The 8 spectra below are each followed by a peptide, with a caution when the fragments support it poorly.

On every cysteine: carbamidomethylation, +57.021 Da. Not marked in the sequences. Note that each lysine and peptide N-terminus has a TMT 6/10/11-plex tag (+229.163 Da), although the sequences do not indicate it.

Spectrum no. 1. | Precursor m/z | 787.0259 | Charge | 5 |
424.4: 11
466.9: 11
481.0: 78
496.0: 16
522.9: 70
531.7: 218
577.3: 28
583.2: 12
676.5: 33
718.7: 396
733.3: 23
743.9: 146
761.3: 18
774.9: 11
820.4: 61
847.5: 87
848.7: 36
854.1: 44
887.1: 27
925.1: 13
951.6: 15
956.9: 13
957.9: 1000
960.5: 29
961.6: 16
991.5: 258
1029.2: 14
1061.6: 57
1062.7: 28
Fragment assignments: nothing assigned
Likeliest peptide: unassigned

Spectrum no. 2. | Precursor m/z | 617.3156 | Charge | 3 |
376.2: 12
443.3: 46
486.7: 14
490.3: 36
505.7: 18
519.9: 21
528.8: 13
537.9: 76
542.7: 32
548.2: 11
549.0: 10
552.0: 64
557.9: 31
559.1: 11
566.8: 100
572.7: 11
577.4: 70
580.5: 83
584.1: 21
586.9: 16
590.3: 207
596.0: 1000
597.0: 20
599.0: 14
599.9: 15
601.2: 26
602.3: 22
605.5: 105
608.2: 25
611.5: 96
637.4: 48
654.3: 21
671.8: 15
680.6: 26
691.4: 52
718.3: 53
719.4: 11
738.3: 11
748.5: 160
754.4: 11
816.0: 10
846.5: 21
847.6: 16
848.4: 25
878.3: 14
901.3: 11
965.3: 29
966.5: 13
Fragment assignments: 577.4 y3 +SNK | 691.4 y4 +N | 748.5 y5 +G | 443.3 y6^2+ +H | 566.8 y8^2+ +CS | 718.3 b4 | 965.3 b6 +CS | 552.0 b7^2+ +H | 580.5 b8^2+ +G | 637.4 b9^2+ +N | 611.5 precursor-H2O^3+ | 719.4 b4 iso1
Likeliest peptide: IM[+15.9949]IDCSHGNSNK [0.99]

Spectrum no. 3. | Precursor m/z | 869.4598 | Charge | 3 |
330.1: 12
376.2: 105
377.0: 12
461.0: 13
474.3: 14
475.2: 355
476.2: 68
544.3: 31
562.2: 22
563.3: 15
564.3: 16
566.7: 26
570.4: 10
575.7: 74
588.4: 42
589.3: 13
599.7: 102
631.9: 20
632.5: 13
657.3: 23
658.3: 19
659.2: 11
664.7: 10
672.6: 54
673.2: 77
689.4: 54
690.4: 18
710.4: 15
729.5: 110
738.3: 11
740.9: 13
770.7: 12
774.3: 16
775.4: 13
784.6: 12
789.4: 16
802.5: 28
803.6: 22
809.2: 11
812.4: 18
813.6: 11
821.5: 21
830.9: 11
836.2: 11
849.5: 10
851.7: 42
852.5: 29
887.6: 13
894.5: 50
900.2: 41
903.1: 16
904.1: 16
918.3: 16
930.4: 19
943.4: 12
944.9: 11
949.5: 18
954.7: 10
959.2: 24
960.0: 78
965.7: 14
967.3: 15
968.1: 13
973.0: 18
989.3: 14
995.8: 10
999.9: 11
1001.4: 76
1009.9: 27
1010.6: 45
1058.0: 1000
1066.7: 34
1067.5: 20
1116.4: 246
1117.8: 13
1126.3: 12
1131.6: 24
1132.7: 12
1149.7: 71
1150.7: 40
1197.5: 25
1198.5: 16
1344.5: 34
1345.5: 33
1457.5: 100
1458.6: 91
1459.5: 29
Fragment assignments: 376.2 y1 +K | 475.2 y2 +V | 588.4 y3 +I | 689.4 y4 +T | 802.5 y5 +L | 1149.7 y8 +PSY | 631.9 y9^2+ +L | 1197.5 b8 | 599.7 b8^2+ | 1344.5 b9 +F | 1457.5 b10 +L | 729.5 b10^2+ | 821.5 b12^2+ +PS | 1116.4 b17^2+ | 1131.6 y8-H2O | 1058.0 b16-H2O^2+ or b16-NH3^2+ | 377.0 y1 iso1 | 476.2 y2 iso1 | 589.3 y3 iso1 | 690.4 y4 iso1 | 1132.7 y8-H2O iso1 | 1150.7 y8 iso1 | 1198.5 b8 iso1 | 1345.5 b9 iso1 | 1458.6 b10 iso1
Likeliest peptide: MVEDCFDAFLPSYLTIVK [0.99]

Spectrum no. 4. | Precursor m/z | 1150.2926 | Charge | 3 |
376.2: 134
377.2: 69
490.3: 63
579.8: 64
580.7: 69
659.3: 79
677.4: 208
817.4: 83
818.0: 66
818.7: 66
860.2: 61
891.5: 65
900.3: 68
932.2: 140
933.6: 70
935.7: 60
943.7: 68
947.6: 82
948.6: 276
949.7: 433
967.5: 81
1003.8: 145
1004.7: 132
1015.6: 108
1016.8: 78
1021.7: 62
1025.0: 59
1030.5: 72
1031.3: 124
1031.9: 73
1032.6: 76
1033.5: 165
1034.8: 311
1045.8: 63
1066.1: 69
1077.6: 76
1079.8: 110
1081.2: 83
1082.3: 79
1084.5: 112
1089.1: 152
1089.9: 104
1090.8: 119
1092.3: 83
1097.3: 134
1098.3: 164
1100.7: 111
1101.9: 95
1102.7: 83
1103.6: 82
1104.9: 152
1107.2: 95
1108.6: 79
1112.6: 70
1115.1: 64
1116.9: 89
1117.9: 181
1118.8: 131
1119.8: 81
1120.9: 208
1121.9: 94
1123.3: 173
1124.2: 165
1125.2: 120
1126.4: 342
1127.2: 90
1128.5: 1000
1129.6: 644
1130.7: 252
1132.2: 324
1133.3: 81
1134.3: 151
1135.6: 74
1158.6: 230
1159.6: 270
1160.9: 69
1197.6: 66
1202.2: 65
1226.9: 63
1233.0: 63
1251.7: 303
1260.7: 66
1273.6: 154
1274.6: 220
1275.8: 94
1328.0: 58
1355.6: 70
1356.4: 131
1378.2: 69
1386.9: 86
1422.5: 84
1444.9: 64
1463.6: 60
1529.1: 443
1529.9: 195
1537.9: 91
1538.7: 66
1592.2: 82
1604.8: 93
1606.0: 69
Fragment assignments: nothing assigned
Likeliest peptide: not identified

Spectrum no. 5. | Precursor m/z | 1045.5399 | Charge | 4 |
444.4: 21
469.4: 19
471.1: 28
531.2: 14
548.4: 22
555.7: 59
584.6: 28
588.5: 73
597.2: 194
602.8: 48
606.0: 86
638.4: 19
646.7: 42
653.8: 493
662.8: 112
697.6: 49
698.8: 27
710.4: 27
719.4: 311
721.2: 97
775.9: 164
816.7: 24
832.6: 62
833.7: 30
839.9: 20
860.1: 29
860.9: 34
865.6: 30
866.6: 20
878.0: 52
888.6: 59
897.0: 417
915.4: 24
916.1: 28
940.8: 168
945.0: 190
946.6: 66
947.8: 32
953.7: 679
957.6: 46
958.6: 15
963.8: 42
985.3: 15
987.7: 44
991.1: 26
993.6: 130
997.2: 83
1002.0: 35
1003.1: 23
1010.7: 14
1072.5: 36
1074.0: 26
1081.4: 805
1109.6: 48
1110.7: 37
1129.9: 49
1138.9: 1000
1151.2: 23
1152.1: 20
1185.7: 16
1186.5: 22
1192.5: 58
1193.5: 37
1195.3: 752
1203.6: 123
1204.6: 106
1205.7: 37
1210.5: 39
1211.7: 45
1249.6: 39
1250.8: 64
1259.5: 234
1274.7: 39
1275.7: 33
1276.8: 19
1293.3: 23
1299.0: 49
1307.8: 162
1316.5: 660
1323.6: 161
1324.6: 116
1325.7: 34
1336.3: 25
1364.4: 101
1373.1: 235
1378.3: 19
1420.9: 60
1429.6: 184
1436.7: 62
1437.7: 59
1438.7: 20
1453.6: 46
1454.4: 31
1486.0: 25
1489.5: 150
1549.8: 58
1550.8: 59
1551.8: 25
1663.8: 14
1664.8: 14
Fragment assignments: nothing assigned
Likeliest peptide: no peptide assigned

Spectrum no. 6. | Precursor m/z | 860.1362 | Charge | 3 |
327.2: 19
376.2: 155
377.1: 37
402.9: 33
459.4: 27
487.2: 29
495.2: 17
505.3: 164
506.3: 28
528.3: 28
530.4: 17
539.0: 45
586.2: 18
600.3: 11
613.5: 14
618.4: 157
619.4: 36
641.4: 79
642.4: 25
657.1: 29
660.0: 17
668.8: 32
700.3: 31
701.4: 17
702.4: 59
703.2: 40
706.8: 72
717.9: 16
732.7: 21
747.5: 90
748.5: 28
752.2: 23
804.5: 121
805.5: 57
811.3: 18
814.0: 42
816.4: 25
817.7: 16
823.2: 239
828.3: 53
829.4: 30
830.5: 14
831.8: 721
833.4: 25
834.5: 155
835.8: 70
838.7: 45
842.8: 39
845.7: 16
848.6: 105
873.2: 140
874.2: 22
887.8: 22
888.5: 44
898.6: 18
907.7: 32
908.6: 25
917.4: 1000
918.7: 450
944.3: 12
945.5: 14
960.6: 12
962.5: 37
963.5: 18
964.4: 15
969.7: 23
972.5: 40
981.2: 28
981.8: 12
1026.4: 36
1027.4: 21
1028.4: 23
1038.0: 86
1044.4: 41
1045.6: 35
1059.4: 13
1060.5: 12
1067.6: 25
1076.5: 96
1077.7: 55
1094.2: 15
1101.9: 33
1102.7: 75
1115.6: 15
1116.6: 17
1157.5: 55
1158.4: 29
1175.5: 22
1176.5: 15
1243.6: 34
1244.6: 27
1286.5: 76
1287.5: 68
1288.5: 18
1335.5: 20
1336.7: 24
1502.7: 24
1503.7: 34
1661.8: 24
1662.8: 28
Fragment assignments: 376.2 y1 +K | 505.3 y2 +E | 618.4 y3 +L | 747.5 y4 +E | 834.5 y5 +S | 962.5 y6 +Q | 1076.5 y7 +N | 1661.8 y12 | 831.8 y12^2+ | 969.7 y14^2+ +YI | 528.3 b3 +GIQ | 641.4 b4 +I | 804.5 b5 +Y | 917.4 b6 +I | 1243.6 b9 +PTQ | 702.4 b10^2+ +C | 873.2 b13^2+ +VNQ | 981.2 b15^2+ +SE | 1038.0 b16^2+ +L | 816.4 y5-H2O | 823.2 y12-NH3^2+ | 377.1 y1 iso1 | 506.3 y2 iso1 | 619.4 y3 iso1 | 642.4 b4 iso1 | 748.5 y4 iso1 | 805.5 b5 iso1 | 963.5 y6 iso1 | 1077.7 y7 iso1 | 1244.6 b9 iso1 | 1662.8 y12 iso1
Likeliest peptide: GIQIYIPTQCVNQSELEK [0.99]

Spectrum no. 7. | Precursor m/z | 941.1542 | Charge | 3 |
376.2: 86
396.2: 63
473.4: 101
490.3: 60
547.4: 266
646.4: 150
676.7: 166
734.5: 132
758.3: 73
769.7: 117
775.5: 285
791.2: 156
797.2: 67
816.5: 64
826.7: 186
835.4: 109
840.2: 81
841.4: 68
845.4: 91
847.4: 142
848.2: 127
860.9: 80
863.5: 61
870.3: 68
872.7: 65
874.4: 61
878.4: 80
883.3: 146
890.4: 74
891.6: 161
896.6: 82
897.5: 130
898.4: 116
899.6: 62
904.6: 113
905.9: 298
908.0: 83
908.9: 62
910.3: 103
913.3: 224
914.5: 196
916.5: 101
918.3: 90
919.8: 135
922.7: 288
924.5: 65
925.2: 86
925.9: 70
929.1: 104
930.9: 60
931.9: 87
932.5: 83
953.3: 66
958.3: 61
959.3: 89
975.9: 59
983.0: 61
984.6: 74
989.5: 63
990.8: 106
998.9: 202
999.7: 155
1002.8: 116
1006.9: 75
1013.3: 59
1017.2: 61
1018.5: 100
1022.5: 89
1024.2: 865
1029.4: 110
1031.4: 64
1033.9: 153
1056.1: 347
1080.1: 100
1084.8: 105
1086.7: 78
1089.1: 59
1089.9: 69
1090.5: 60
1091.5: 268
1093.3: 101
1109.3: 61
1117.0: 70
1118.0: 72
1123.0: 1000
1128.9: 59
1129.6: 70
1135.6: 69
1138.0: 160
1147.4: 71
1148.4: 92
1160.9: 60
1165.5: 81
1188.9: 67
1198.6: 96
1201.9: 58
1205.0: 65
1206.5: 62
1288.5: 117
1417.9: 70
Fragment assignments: nothing assigned
Likeliest peptide: none found

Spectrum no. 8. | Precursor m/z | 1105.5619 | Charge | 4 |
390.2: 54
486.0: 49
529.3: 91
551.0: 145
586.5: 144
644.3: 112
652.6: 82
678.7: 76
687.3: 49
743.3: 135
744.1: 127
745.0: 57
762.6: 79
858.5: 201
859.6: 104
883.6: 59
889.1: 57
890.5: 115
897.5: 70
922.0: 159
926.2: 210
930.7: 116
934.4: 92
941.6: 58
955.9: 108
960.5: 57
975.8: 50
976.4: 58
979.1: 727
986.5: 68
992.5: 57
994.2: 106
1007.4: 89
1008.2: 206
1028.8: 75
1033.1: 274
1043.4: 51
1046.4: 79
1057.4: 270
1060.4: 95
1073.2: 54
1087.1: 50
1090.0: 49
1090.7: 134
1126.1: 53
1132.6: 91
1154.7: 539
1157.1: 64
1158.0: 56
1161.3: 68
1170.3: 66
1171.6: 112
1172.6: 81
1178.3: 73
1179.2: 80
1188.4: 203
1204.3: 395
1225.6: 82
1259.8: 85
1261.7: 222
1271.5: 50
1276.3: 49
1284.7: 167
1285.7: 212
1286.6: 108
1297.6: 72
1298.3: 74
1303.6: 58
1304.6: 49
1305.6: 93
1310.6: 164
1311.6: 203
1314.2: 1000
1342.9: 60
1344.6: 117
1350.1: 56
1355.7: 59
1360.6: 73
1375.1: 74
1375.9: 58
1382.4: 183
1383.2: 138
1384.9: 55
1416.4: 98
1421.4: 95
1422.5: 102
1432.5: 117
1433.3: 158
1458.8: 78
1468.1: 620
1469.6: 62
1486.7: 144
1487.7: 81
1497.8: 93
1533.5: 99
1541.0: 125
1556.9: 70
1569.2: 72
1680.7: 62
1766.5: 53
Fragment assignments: 1303.6 y9 | 652.6 y9^2+ | 1382.4 y23^2+ | 922.0 y23^3+ | 955.9 y24^3+ +T | 529.3 b3 +LAD | 644.3 b4 +D | 743.3 b5 +V | 858.5 b6 +D | 551.0 b8^2+ +LE | 1171.6 b9 +A | 586.5 b9^2+ | 1284.7 b10 +L | 1355.7 b11 +A | 926.2 b16^2+ | 1057.4 b18^2+ +YV | 1261.7 b23-H2O^2+ | 859.6 b6 iso1 | 1172.6 b9 iso1 | 1304.6 y9 iso1
Likeliest peptide: LADDVDLEALAAETHGYVGADIASLCSEAAMQQIREK [0.99]

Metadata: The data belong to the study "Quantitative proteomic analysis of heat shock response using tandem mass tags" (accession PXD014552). The sample originates from Saccharomyces cerevisiae. Yeast proteome changes during the heat shock response were quantified with TMT 2-plex labelling to assess the precision of peptide-level quantitation using multinotch MS3. Each labelled mix combines two conditions, was fractionated by basic-pH reversed-phase chromatography, and was analysed as a series of fractions; three such experiments were run. Reduction (TCEP), alkylation (iodoacetamide), chloroform-methanol cleanup, trypsin digestion, Sep-Pak desalting, TMT 2-plex labelling, basic-pH C18 fractionation into super-fractions, nano-LC C18 on Orbitrap Fusion/Lumos with CID MS2 ion trap and SPS-HCD MS3 (multinotch). The fragment scans are low resolution (about ±0.5 m/z).